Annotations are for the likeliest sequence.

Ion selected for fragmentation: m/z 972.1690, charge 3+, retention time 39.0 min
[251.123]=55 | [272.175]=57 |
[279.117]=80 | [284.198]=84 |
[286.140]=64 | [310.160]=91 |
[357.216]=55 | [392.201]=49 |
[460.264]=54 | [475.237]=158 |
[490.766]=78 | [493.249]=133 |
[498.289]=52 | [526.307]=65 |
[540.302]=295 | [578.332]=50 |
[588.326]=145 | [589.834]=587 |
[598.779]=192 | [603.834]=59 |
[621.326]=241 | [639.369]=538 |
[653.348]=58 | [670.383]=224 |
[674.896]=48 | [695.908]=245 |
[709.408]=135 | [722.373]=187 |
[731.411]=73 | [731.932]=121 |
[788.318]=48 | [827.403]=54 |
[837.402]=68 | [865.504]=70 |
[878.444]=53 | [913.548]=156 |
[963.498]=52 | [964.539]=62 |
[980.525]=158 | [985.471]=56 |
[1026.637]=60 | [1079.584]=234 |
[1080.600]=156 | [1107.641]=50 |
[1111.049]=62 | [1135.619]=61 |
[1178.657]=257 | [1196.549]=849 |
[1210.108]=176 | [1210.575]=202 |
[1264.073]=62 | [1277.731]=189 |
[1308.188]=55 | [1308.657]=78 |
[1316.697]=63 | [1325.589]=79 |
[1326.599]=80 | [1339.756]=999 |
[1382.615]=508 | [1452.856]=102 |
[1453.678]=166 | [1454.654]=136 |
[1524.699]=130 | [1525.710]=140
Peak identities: 621.326 = y5 | 722.373 = y6 | 837.402 = y7 | 1196.549 = y10 | 598.779 = y10++ | 1325.589 = y11 | 1382.615 = y12 | 1524.699 = y14 | 284.198 = b3 | 709.408 = b5 | 865.504 = b7 | 980.525 = b8 | 490.766 = b8++ | 540.302 = b9++ | 1178.657 = b10 | 589.834 = b10++ | 1277.731 = b11 | 639.369 = b11++ | 695.908 = b12++ | 963.498 = b8-NH3 | 1326.599 = y11 13C | 1525.710 = y14 13C
Candidate peptides:
* ALVAK(bio)GVDVVVLAAGEPDFDTPDYVK (prob. 75%)

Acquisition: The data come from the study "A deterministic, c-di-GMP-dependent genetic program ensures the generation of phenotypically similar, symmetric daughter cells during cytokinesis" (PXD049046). Derived from Myxococcus xanthus. The study asks how the diguanylate cyclase DmxA is recruited to the cell division site in Myxococcus xanthus and how its cytokinesis-timed c-di-GMP burst yields phenotypically similar daughter cells. Proximity labelling with miniTurbo-tagged baits (DmxA, FtsK) versus an sfGFP-miniTurbo control was used in cephalexin-treated cells to find divisome partners. Sample conditions: material: cells; treatment: biotin 100 µM and cephalexin 35 µg/ml; time: 4 h; medium: 1% CTT liquid medium; extract: streptavidin enrichment of biotinylated proteins, on-bead tryptic digest. Digestion was done with trypsin. The spectra come from Orbitrap Exploris 480, and fragmentation was by HCD.